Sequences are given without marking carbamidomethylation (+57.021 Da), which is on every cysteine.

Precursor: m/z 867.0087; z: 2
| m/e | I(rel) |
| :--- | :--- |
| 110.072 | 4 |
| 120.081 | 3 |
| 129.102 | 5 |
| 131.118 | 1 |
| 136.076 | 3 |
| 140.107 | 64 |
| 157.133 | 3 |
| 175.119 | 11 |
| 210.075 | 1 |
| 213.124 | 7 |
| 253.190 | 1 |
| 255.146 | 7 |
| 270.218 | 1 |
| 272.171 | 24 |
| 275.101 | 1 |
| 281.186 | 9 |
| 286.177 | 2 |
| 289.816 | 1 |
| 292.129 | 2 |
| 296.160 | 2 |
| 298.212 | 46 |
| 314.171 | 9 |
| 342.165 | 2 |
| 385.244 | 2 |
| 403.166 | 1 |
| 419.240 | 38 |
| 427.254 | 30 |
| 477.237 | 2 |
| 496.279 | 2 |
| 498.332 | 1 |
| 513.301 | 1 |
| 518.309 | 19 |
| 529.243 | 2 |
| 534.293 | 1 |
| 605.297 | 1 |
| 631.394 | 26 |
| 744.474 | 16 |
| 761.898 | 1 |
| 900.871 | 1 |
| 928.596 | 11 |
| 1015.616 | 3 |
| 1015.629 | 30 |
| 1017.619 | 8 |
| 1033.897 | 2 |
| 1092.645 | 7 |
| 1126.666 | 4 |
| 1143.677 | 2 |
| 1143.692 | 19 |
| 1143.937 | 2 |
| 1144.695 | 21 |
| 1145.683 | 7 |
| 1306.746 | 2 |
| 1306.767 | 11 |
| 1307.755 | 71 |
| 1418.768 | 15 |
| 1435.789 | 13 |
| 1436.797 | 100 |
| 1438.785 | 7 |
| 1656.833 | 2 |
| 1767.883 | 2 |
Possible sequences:
#1 LK(prop)EYQSK(prop)IIVFPR [90%]
Mods: propionylation on K2 and propionylation on K7
Elemental formula: C83H133N19O21
Precursor error: +6.1 ppm
Matched intensity: 53%
Backbone bonds with an ion: 11 of 12
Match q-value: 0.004
Ion assignments: 298.212 -> b2, 419.240 -> y3, 1015.629 -> y8, 427.254 -> b3, 631.394 -> y5, 272.171 -> y2, 1144.695 -> y9 M+1, 1143.692 -> y9, 518.309 -> y4, 744.474 -> y6, 1418.768 -> y11-NH3, 1435.789 -> y11, 928.596 -> y7, 175.119 -> y1, 281.186 -> b2-NH3, 314.171 -> internal-K(prop)E, 255.146 -> y2-NH3, 1126.666 -> y9-NH3, 136.076 -> imm Y, 120.081 -> imm F, 1306.746 -> y10, 477.237 -> internal-K(prop)EY, 296.160 -> internal-K(prop)E-H2O, 385.244 -> internal-SK(prop)I, 292.129 -> internal-YQ, 286.177 -> internal-K(prop)E-CO, 498.332 -> internal-SK(prop)II, 513.301 -> internal-QSK(prop)I, 605.297 -> internal-K(prop)EYQ, 270.218 -> a2

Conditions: The sample material stems from Saccharomyces cerevisiae. The study develops a filter-aided sample preparation method using acidified ethanol to extract histones from yeast and mammalian cells, aiming to preserve histone integrity and prevent H3 N-terminal clipping. Histone modifications are then profiled by LC-MS/MS, including in fungal clinical isolates available in small amounts. Protease for the digest: trypsin. Spectra from Q Exactive HF.